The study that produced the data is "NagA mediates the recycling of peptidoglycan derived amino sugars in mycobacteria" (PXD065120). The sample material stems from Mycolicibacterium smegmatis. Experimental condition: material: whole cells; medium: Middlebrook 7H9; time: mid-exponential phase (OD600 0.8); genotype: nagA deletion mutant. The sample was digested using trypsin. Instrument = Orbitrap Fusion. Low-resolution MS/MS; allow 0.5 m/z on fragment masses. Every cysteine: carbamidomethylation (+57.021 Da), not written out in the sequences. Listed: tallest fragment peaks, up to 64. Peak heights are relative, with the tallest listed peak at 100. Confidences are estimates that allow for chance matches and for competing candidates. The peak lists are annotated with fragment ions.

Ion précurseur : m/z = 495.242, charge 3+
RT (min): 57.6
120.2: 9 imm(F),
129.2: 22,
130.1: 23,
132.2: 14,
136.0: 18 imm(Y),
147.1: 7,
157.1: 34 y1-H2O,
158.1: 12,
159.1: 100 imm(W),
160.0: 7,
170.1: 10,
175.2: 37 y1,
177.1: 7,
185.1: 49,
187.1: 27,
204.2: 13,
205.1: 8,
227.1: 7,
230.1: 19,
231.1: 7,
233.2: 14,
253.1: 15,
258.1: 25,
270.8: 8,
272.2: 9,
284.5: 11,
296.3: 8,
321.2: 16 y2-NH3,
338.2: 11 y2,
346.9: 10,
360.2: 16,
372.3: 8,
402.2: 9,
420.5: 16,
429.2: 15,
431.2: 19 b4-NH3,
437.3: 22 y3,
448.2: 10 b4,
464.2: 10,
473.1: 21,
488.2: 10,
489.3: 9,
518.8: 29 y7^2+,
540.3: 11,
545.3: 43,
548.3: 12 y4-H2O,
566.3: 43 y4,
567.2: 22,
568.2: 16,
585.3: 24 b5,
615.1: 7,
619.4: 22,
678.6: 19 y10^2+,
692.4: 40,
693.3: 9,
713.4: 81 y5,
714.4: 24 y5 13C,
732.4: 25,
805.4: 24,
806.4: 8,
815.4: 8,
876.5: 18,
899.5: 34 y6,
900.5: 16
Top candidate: KGFDHWFEVYR
Probability correct: 99%
Modifications: none
Molecular formula: C72H94N18O17
Bonds covered: 8 of 10
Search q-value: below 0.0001
Observed mass: 1482.704 Da